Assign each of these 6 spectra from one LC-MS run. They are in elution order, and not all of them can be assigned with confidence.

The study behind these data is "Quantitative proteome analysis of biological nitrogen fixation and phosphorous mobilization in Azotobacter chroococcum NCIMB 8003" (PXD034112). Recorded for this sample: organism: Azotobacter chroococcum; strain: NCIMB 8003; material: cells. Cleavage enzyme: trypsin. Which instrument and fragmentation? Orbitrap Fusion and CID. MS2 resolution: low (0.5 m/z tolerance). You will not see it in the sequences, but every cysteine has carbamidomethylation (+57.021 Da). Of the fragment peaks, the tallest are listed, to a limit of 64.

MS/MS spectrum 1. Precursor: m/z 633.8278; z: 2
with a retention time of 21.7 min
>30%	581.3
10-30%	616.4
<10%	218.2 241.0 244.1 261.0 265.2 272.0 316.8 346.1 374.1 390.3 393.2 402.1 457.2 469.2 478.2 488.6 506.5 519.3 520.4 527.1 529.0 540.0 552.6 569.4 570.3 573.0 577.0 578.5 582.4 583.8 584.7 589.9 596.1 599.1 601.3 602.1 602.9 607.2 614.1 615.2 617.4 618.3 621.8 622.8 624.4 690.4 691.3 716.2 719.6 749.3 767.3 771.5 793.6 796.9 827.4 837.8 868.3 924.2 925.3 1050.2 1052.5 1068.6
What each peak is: -
Candidate peptides: none found
Measured neutral mass: 1265.641 Da

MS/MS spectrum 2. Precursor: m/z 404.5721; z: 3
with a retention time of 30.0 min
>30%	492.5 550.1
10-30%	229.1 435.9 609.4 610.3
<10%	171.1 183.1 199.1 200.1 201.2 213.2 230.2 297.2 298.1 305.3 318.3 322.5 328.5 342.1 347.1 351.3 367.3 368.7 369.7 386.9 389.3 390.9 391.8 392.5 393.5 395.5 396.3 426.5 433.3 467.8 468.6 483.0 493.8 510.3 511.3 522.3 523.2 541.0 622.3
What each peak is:
| m/z | ion |
|---|---|
| 435.9 | y8++ |
| 492.5 | y9++ |
| 550.1 | y10++ |
| 229.1 | b2+ |
| 342.1 | b3+ |
| 510.3 | b10-H2O++ |
| 201.2 | a2+ |
Candidate peptides:
* IDIARPAQTAR, 90%
Elemental formula: C51H90N18O16
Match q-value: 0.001
Measured neutral mass: 1210.694 Da

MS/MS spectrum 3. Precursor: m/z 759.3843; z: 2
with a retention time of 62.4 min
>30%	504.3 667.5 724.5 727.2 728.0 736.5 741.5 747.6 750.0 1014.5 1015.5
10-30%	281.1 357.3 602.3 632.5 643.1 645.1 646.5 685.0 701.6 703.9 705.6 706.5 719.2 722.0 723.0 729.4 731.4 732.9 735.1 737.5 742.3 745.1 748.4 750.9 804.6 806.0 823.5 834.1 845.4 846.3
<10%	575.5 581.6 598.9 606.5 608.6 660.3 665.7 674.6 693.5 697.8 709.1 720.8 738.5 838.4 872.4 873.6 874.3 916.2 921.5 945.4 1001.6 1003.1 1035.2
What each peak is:
| m/z | ion |
|---|---|
| 602.3 | y5+ |
| 731.4 | y6+ |
| 846.3 | y7+ |
| 1014.5 | y9+ |
| 357.3 | b3+ |
| 504.3 | b4+ |
| 916.2 | b8+ |
| 750.0 | p-H2O++ |
| 1015.5 | y9+ isotope |
Candidate peptides:
* WGLM(ox)PADESINIR, 50%
Measured neutral mass: 1516.754 Da

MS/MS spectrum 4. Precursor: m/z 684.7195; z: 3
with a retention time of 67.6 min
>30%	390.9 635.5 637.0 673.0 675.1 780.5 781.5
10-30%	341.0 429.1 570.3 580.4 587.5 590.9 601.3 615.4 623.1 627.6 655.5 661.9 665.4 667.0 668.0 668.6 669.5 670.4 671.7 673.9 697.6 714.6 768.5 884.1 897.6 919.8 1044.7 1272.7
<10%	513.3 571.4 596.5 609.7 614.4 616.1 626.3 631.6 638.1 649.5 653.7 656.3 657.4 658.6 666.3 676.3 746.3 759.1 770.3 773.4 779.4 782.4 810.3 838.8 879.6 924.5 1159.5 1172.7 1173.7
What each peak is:
| m/z | ion |
|---|---|
| 513.3 | y4+ |
| 570.3 | y5+ |
| 780.5 | y7+ |
| 390.9 | y7++ |
| 879.6 | y8+ |
| 655.5 | y12++ |
| 884.1 | y16++ |
| 615.4 | b6+ |
| 587.5 | b11++ |
| 1272.7 | b12+ |
| 637.0 | b12++ |
| 770.3 | b15++ |
| 665.4 | y6-H2O+ |
| 571.4 | y5+ isotope |
| 781.5 | y7+ isotope |
Candidate peptides:
* LGDTIDKDMIAVPIGPQLR, 90%
Elemental formula: C90H154N24O28S
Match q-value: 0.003
Measured neutral mass: 2051.137 Da

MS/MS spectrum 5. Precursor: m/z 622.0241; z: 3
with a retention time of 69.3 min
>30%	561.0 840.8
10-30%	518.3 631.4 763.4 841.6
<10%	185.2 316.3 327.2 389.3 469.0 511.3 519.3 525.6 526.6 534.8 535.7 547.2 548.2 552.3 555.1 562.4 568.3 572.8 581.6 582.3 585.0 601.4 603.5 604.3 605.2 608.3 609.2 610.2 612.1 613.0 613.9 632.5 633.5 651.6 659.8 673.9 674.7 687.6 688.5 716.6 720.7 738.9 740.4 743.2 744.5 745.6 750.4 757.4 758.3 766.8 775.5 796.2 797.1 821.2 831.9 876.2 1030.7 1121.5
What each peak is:
| m/z | ion |
|---|---|
| 389.3 | y3+ |
| 518.3 | y4+ |
| 631.4 | y5+ |
| 744.5 | y6+ |
| 840.8 | y14++ |
| 673.9 | b12++ |
| 561.0 | b10++ or y14+++ |
| 519.3 | y4+ isotope |
| 745.6 | y6+ isotope |
Candidate peptides:
* IAPVDHYPNLLLETLR, 95%
Elemental formula: C86H138N22O24
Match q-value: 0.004
Measured neutral mass: 1863.050 Da

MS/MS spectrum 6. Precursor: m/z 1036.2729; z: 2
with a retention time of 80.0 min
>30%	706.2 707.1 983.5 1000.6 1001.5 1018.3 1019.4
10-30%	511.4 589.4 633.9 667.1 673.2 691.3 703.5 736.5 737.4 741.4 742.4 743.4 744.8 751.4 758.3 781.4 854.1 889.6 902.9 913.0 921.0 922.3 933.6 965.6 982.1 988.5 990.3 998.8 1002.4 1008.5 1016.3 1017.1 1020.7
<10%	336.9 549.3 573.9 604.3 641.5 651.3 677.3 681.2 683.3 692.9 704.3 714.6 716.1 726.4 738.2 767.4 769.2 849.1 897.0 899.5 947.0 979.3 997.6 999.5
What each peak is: -
Candidate peptides: no confident match
Measured neutral mass: 2070.531 Da